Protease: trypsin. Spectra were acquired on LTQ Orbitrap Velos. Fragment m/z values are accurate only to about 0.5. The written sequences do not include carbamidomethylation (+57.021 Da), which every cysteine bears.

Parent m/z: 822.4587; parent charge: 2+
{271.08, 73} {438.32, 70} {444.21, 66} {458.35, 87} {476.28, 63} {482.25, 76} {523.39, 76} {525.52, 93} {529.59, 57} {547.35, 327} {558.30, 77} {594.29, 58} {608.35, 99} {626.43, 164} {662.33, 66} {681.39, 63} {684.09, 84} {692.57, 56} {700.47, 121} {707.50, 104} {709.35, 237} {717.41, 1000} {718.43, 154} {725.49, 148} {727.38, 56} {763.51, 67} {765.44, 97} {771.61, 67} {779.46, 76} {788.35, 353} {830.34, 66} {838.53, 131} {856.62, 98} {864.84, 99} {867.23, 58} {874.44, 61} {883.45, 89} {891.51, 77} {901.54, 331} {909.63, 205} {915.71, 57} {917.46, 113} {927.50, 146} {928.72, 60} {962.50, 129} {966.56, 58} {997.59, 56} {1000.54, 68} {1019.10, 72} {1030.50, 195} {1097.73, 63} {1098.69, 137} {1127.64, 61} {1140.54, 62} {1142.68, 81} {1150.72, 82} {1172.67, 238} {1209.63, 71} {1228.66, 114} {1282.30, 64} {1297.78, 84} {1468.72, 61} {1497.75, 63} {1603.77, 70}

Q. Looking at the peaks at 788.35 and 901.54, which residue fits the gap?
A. The gap is 113.19, which matches leucine or isoleucine (L/I), residue mass 113.08.

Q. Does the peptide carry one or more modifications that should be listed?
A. No modification to report.

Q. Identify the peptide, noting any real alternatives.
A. SLSALGDVIAGLAQNSK
Estimated confidence: 99%
Alternative assignments: n/a

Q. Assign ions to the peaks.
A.
717.41 → y7+
788.35 → y8+
901.54 → y9+
547.35 → y5+
1172.67 → y12+
909.63 → b10-H2O+
626.43 → b7-H2O+
718.43 → y7+ isotope
725.49 → b8-H2O+
927.50 → b10+
1098.69 → y11-NH3+
838.53 → b9-H2O+
700.47 → y7-NH3+
856.62 → b9+
883.45 → y9-H2O+
458.35 → y4-H2O+
1150.72 → b13-H2O+
558.30 → y11++
1000.54 → y10+
444.21 → a5+
476.28 → y4+
1097.73 → b12+
1497.75 → b16+
966.56 → b11-H2O+

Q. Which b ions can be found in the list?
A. b9, b10, b12 and b16.